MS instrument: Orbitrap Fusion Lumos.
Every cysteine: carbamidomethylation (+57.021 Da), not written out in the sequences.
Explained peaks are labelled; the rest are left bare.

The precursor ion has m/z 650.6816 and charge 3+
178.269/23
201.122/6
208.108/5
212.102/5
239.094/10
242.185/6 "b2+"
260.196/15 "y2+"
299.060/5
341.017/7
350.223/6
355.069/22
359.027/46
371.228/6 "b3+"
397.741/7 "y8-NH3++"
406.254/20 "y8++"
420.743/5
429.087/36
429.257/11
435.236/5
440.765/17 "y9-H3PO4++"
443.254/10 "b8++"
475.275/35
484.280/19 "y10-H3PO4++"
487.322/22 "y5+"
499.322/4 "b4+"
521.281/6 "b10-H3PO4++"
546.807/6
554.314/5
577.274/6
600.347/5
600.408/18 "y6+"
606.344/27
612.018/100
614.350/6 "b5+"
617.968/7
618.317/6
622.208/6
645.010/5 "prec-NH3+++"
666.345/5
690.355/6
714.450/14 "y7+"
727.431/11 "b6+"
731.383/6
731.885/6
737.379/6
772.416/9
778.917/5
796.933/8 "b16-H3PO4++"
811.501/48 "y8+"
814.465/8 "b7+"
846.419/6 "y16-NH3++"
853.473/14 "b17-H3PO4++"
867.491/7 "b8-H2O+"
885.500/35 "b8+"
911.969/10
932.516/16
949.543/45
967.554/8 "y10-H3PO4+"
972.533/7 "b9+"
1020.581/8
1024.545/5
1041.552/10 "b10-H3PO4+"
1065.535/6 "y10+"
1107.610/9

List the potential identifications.
KLEKDISASS[Phospho]PNLGGILK [98%]

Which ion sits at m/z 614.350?
You are looking at b5+ at m/z 614.350, which corresponds to the first 5 residues (KLEKD), charge 1+.